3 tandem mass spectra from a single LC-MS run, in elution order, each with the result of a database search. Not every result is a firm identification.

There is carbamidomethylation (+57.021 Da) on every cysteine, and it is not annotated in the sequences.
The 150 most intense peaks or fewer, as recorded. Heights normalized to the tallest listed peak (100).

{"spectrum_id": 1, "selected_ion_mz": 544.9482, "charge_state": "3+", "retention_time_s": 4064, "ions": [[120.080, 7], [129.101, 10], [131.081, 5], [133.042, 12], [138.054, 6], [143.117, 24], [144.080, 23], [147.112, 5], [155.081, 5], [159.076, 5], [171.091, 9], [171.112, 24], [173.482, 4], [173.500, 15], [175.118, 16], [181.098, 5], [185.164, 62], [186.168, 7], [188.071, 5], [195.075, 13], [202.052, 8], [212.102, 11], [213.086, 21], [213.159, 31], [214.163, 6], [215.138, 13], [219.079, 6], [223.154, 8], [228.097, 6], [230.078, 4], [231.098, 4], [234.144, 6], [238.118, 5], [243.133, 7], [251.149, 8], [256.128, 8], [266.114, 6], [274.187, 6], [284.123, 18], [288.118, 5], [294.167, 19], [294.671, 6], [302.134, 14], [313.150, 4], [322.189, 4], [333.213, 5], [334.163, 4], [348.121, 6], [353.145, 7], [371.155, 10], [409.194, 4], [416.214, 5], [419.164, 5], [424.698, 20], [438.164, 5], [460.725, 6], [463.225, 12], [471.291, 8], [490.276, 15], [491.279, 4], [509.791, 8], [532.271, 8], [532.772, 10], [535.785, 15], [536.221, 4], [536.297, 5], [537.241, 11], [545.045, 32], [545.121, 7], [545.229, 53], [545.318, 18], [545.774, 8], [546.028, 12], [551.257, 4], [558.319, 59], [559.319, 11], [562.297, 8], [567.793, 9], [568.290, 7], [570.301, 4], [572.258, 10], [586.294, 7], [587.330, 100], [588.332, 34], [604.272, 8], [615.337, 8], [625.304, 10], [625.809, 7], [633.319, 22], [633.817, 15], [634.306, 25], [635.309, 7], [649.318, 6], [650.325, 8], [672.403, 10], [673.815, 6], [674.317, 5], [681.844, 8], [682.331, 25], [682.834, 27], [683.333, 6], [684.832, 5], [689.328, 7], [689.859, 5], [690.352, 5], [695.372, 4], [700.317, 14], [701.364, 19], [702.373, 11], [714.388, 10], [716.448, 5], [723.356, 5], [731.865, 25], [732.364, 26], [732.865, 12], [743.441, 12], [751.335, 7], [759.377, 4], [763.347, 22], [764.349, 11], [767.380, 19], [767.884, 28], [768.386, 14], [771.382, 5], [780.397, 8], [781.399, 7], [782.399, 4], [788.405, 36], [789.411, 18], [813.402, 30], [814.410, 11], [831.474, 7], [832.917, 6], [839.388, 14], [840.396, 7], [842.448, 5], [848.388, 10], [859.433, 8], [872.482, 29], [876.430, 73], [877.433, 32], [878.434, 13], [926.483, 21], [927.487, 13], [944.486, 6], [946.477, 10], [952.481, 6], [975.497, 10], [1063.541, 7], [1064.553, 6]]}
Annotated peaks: 175.118 -> y1 +R; 409.194 -> y3 +N(-17.03)H; 572.258 -> y4 +Y; 700.317 -> y5 +Q; 813.402 -> y6 +L; 926.483 -> y7 +L; 1063.541 -> y8 +H; 532.271 -> y8++; 567.793 -> y9++ +A; 625.304 -> y10++ +D; 682.331 -> y11++ +N; 731.865 -> y12++ +V; 767.380 -> y13++ +A; 171.112 -> b2 +VA; 294.167 -> y2-H2O; 673.815 -> y11-NH3++; 723.356 -> y12-NH3++; 689.328 -> b7-H2O; 143.117 -> a2; 532.772 -> y8++ 13C; 568.290 -> y9++ 13C; 625.809 -> y10++ 13C; 674.317 -> y11-NH3++ 13C; 682.834 -> y11++ 13C; 683.333 -> y11++ 13C2; 732.364 -> y12++ 13C; 732.865 -> y12++ 13C2; 767.884 -> y13++ 13C; 768.386 -> y13++ 13C2; 814.410 -> y6 13C; 927.487 -> y7 13C; 1064.553 -> y8 13C
Best candidate: VAVNDAHLLQYN(-17.03)HR, about even; VAVNDAHLLQ(-17.03)YNHR, less likely

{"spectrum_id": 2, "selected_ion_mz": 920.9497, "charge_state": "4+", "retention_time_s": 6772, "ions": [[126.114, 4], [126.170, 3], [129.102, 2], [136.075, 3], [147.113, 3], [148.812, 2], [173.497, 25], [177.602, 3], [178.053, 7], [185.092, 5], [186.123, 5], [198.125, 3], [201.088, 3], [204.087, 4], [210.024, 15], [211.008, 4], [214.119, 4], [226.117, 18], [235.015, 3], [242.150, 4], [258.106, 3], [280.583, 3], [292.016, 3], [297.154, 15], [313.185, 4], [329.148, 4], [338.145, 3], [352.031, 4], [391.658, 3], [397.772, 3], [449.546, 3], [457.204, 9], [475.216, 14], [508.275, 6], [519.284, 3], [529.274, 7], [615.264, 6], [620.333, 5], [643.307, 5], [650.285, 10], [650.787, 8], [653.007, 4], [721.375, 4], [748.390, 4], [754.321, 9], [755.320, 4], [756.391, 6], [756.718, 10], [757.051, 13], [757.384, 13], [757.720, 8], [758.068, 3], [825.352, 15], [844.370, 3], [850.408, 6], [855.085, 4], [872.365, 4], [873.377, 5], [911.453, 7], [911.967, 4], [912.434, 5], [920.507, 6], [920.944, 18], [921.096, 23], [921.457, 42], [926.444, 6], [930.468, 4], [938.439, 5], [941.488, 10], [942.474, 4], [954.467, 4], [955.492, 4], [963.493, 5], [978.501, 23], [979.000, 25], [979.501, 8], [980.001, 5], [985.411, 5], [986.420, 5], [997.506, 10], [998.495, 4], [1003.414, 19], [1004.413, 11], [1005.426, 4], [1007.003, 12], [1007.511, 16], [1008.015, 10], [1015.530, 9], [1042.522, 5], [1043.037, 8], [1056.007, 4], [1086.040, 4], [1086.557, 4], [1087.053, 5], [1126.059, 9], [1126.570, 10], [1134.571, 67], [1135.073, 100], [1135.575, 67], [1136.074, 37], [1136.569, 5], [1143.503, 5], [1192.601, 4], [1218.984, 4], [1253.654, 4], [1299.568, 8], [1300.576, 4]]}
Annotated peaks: 147.113 -> y1 +K; 519.284 -> y4 +KDE; 620.333 -> y5 +T; 721.375 -> y6 +T; 850.408 -> y7 +E; 963.493 -> y8 +I; 1192.601 -> y10 +TQ; 978.501 -> y17++; 1007.003 -> y18++ +G; 1042.522 -> y19++ +A; 1086.040 -> y20++ +S; 1134.571 -> y21++ +P; 756.718 -> y21+++; 998.495 -> y28+++; 475.216 -> b5; 872.365 -> b9; 1003.414 -> b10 +M; 1299.568 -> b13 +PQA; 129.102 -> y1-H2O; 1126.059 -> y21-NH3++; 329.148 -> b4-H2O; 457.204 -> b5-H2O; 985.411 -> b10-H2O; 226.117 -> internal AGP; 297.154 -> internal PQA; 313.185 -> internal QAI; 757.051 -> y21+++ 13C; 757.384 -> y21+++ 13C2; 757.720 -> y21+++ 13C3; 979.000 -> y17++ 13C; 979.501 -> y17++ 13C2; 980.001 -> y17++ 13C3; 986.420 -> b10-H2O 13C; 1004.413 -> b10 13C; 1007.511 -> y18++ 13C; 1008.015 -> y18++ 13C2; 1126.570 -> y21-NH3++ 13C; 1135.073 -> y21++ 13C; 1135.575 -> y21++ 13C2; 1136.074 -> y21++ 13C3; 1300.576 -> b13 13C
Best candidate: TGTSQPN(+0.98)GQMPQAIPSAGPPLQEAQTQIETTKDEK picked at isotope +1, highly likely

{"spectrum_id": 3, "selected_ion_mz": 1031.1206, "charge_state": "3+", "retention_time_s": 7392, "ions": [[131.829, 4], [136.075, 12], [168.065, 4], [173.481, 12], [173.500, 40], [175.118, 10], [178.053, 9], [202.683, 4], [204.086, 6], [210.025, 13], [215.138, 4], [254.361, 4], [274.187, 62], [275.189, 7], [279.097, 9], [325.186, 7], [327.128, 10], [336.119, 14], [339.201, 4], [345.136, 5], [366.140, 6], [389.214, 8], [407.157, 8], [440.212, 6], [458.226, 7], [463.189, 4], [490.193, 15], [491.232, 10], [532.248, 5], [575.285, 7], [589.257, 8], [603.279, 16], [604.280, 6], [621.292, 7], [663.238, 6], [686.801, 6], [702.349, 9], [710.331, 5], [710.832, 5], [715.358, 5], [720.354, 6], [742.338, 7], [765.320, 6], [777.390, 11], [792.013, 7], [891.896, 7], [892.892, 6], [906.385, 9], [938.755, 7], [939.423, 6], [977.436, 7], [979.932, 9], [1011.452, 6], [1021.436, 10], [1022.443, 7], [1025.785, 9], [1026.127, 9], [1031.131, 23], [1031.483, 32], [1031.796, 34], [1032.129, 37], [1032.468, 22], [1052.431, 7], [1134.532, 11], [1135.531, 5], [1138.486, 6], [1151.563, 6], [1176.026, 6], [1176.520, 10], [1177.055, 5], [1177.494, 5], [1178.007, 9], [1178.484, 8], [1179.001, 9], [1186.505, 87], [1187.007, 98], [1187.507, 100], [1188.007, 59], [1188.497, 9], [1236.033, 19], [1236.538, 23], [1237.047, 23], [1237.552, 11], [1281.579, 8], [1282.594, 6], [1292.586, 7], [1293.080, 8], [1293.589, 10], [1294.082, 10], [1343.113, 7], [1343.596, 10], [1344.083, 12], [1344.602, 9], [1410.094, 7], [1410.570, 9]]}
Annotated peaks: 175.118 -> y1 +R; 274.187 -> y2 +V; 389.214 -> y3 +D; 765.320 -> y6 +CTD; 1021.436 -> y8 +QQ; 1134.532 -> y9 +I; 1281.579 -> y10 +F; 1186.505 -> y20++; 1236.033 -> y21++ +V; 1292.586 -> y22++ +I; 1343.113 -> y23++ +T; 279.097 -> b2 +YD; 336.119 -> b3 +G; 407.157 -> b4 +A; 621.292 -> b6 +TI; 720.354 -> b7 +V; 1011.452 -> b10 +PGD(+21.98); 939.423 -> y15-H2O++; 1177.494 -> y20-H2O++; 1178.007 -> y20-NH3++; 490.193 -> b5-H2O; 603.279 -> b6-H2O; 702.349 -> b7-H2O; 215.138 -> internal TI; 136.075 -> Imm-Y; 275.189 -> y2 13C; 604.280 -> b6-H2O 13C; 1022.443 -> y8 13C; 1135.531 -> y9 13C; 1187.007 -> y20++ 13C; 1187.507 -> y20++ 13C2; 1188.007 -> y20++ 13C3; 1236.538 -> y21++ 13C; 1237.047 -> y21++ 13C2; 1237.552 -> y21++ 13C3; 1293.080 -> y22++ 13C; 1293.589 -> y22++ 13C2; 1294.082 -> y22++ 13C3
Best candidate: YDGATIVPGDQGADYQHFIQQCTDDVR with a sodium ion in place of a proton (+21.982 Da) (unlocalised), highly likely

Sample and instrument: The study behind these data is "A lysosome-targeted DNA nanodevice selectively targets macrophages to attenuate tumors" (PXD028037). Taxon: Mus musculus. Protease used: trypsin. Acquired on Orbitrap Fusion Lumos with HCD.